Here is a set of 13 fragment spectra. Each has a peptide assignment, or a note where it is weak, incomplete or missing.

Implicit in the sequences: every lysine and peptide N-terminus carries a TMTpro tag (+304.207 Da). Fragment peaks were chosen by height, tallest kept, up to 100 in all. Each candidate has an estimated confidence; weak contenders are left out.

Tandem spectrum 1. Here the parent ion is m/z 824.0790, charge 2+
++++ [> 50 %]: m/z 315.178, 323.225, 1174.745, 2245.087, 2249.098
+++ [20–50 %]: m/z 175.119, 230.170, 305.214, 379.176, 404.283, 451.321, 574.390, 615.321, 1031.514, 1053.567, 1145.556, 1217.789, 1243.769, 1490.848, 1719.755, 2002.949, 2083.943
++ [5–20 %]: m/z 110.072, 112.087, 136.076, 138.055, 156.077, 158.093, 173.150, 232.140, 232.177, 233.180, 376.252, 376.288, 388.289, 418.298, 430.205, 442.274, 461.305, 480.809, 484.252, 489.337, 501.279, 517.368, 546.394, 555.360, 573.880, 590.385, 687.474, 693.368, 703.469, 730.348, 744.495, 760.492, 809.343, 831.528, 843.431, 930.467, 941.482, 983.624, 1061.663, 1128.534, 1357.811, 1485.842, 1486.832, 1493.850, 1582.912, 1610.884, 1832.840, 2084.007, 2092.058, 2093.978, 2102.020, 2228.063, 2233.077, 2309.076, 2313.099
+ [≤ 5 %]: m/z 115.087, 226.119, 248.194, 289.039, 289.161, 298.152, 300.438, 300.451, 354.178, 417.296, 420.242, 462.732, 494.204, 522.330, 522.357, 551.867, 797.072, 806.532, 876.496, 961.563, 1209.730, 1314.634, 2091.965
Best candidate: no peptide assigned

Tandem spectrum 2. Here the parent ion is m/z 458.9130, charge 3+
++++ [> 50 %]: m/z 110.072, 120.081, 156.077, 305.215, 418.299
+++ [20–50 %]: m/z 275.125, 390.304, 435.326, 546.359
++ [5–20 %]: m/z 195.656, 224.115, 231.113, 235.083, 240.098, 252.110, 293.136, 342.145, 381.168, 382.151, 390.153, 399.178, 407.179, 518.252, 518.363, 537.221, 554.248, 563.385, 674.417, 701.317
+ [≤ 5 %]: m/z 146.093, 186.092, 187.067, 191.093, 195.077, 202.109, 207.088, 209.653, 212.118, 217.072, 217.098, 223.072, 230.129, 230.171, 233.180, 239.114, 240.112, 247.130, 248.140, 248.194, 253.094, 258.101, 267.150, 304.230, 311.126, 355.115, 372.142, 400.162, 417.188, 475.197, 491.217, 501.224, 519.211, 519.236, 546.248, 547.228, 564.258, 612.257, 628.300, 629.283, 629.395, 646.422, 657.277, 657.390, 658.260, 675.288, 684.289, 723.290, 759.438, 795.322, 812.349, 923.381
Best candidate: no reliable match

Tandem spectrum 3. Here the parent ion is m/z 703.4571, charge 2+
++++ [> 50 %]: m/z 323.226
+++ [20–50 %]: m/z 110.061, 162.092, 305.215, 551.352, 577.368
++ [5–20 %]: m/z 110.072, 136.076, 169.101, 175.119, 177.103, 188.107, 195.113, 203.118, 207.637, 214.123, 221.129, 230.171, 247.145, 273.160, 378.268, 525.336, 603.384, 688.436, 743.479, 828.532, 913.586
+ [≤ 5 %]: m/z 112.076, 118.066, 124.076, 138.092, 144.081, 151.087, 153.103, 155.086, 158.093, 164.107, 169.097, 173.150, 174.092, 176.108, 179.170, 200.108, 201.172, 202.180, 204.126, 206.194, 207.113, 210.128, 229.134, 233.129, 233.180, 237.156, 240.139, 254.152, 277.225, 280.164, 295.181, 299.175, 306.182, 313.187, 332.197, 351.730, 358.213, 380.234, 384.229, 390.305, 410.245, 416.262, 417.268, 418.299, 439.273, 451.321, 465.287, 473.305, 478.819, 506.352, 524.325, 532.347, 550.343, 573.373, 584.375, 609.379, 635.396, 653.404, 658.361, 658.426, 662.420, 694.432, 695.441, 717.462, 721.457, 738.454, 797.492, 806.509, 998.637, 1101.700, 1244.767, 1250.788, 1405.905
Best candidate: unknown

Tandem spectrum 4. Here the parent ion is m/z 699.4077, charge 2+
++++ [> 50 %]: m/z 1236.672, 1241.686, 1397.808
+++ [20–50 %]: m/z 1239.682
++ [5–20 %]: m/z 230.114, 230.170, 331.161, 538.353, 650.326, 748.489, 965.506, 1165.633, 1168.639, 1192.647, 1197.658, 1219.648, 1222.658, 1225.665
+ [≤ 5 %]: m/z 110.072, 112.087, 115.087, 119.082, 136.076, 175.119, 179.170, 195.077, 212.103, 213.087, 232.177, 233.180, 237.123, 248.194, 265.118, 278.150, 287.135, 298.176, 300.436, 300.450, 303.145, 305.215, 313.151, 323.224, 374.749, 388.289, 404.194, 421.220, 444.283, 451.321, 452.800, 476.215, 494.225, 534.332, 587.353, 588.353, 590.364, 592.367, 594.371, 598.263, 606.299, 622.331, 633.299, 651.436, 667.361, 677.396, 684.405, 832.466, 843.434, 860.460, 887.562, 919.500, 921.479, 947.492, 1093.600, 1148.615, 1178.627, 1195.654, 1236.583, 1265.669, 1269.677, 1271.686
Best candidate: unidentified

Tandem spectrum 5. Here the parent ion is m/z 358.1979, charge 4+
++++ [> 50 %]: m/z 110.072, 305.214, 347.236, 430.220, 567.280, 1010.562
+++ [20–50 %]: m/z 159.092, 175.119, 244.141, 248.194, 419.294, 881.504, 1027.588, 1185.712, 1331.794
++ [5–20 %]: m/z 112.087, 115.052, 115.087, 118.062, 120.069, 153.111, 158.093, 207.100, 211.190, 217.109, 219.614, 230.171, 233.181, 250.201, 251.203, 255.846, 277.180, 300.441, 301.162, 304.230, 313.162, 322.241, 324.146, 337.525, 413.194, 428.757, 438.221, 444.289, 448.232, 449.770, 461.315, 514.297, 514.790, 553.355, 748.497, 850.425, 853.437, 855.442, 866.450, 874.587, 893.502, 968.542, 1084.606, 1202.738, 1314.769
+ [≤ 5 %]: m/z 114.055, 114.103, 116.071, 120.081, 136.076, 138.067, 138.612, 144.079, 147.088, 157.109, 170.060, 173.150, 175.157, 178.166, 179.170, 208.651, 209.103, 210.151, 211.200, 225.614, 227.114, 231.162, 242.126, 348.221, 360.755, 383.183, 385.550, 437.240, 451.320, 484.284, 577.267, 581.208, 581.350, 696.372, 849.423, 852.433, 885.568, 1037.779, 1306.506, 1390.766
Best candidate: none found

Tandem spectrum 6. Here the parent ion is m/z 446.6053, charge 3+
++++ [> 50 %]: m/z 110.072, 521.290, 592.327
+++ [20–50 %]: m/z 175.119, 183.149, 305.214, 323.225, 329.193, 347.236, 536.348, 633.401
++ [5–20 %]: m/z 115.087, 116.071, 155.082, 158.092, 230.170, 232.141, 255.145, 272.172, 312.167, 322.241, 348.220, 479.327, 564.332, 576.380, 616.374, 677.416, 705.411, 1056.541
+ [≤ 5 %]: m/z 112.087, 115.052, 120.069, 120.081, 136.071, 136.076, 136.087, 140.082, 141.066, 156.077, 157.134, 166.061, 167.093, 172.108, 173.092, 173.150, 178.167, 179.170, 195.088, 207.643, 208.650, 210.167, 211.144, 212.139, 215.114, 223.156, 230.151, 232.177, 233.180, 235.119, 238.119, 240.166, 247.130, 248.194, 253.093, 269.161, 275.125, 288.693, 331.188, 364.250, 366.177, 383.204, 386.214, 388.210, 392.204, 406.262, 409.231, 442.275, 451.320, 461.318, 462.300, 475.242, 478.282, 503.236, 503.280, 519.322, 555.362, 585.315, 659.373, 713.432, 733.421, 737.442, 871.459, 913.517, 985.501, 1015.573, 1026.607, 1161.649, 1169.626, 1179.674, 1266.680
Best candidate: no peptide assigned

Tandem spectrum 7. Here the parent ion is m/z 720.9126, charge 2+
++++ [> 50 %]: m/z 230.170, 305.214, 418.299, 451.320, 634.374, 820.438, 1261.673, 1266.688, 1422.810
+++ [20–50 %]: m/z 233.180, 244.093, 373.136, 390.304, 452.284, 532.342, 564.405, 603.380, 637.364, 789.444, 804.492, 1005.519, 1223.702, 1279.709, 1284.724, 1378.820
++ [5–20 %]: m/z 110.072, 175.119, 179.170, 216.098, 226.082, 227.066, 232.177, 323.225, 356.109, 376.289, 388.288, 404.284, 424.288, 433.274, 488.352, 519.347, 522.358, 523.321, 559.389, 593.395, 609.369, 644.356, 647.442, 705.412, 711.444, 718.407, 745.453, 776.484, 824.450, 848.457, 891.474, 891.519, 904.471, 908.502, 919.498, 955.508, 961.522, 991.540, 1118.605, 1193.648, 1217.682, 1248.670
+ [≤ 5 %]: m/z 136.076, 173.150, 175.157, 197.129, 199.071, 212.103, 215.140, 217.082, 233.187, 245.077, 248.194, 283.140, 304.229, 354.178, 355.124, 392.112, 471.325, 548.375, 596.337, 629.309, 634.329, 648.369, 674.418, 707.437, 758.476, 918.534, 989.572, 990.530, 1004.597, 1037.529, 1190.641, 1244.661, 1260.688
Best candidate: no confident match

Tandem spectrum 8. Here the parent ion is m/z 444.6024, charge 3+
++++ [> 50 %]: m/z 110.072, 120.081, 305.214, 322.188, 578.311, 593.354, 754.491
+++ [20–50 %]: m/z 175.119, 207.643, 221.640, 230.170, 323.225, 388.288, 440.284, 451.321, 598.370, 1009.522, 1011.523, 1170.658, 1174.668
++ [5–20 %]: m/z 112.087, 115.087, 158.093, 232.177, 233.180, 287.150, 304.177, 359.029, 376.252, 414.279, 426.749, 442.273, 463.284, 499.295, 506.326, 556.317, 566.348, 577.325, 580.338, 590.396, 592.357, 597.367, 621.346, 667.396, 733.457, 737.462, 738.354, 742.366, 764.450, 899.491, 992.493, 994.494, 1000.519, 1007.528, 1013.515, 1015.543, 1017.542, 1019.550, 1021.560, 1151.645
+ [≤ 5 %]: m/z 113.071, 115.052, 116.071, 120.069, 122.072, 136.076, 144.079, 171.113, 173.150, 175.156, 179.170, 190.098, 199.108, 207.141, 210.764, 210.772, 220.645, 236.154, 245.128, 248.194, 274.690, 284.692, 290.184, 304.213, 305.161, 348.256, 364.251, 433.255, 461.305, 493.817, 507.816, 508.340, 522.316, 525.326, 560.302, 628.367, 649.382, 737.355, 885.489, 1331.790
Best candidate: none found

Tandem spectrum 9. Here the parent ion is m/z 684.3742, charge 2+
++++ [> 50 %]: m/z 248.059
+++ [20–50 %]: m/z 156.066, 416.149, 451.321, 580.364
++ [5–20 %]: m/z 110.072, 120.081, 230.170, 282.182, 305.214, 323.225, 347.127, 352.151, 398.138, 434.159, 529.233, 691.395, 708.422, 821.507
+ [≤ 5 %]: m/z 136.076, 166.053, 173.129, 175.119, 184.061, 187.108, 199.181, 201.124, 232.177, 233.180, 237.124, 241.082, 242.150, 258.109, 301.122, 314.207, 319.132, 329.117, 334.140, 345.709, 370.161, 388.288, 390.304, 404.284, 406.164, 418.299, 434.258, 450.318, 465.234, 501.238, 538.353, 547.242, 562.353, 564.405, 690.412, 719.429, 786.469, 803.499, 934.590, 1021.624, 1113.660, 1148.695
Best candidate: not identified

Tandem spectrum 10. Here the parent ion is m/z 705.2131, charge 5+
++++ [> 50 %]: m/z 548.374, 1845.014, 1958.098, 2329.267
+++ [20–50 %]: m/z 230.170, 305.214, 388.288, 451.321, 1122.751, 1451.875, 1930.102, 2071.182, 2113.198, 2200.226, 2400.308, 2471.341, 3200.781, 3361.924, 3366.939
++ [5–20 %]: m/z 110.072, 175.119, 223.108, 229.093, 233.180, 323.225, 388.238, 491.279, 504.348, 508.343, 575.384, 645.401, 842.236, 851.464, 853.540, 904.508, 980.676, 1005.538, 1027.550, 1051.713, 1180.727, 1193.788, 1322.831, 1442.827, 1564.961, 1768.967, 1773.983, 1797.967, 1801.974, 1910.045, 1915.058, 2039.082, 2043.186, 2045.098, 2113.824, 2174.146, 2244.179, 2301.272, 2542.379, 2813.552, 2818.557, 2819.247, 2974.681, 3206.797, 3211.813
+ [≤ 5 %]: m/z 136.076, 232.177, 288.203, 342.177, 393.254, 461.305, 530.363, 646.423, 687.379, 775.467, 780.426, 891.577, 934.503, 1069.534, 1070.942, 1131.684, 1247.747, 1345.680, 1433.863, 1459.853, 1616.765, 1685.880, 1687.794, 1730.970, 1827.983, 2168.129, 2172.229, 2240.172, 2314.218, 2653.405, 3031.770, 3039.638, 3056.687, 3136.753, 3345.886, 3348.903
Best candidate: GEGRPPEKPSSNLLEEAAAKPK (high)
PTMs: only the fixed ones
Theoretical neutral mass: 3521.0360 Da
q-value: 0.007
Ion assignments: 451.32 = y1 +K | 548.37 = y2 +P | 980.68 = y3 +K | 1051.71 = y4 +A | 1122.75 = y5 +A | 1193.79 = y6 +A | 1322.83 = y7 +E | 1451.88 = y8 +E | 1564.96 = y9 +L | 3031.77 = y20 | 491.28 = b2 +GE | 1027.55 = b7 | 1459.85 = b8 +K | 1730.97 = b11 +PSS | 1845.01 = b12 +N | 1958.10 = b13 +L | 2071.18 = b14 +L | 2200.23 = b15 +E | 2329.27 = b16 +E | 2400.31 = b17 +A | 2471.34 = b18 +A | 2542.38 = b19 +A | 2974.68 = b20 +K | 530.36 = y2-H2O | 1433.86 = y8-H2O | 687.38 = b4-NH3 | 1442.83 = b8-NH3 | 1827.98 = b12-NH3 | 1930.10 = a13 | 2043.19 = a14 | 2172.23 = a15 | 2301.27 = a16 | 504.35 = AK internal | 575.38 = AAK internal | 646.42 = AAAK internal | 305.21 = intact tag

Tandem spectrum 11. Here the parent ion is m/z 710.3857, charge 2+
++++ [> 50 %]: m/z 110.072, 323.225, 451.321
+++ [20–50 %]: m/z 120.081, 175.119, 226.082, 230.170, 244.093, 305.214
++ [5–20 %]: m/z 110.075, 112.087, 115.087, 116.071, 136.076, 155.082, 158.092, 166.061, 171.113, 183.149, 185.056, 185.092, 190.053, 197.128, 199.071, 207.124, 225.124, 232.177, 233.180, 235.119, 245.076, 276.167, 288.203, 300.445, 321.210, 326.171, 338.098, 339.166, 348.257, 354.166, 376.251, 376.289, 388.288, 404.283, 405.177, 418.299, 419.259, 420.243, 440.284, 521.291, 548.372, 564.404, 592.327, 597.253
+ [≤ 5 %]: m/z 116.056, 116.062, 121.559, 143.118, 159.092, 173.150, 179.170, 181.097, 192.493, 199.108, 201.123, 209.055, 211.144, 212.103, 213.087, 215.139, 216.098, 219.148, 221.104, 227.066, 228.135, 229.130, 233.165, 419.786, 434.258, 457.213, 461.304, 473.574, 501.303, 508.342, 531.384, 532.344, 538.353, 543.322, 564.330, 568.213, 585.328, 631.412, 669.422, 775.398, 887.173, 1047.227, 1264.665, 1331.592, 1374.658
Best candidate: no peptide assigned

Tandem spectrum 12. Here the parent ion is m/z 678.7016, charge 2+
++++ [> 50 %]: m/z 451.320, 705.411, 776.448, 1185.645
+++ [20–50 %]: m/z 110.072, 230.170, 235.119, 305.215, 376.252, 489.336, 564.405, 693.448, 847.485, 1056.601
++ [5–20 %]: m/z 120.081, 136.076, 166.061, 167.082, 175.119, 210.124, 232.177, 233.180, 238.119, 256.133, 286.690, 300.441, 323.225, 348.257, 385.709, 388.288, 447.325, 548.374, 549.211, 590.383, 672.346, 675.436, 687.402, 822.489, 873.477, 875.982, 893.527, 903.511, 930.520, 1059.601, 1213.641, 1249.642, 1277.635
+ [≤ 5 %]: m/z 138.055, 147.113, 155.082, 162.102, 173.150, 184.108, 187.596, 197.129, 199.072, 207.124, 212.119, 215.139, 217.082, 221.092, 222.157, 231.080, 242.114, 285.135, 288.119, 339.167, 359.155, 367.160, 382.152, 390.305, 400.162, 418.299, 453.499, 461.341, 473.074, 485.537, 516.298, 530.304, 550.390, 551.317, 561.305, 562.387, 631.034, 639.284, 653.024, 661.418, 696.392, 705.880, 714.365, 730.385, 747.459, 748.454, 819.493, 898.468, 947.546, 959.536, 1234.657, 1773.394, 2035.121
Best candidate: no peptide assigned

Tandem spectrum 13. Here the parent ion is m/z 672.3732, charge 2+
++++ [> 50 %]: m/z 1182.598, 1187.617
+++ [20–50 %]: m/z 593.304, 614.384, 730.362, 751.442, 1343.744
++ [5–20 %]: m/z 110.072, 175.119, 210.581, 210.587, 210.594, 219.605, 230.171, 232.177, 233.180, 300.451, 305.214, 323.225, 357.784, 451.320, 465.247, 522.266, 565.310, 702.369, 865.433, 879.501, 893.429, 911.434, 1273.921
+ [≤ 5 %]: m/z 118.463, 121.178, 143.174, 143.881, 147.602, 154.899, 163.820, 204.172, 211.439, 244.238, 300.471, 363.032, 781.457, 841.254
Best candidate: unassigned

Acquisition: The sample is from Homo sapiens. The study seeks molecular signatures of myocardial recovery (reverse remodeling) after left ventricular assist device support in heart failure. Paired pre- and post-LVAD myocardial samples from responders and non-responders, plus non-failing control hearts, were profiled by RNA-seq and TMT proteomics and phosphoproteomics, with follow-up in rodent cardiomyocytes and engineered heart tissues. Digestion protease: trypsin. Data acquired on Q Exactive HF-X. The peak lists were processed by MaxQuant, which moves fragments of known charge to their 1+ m/z.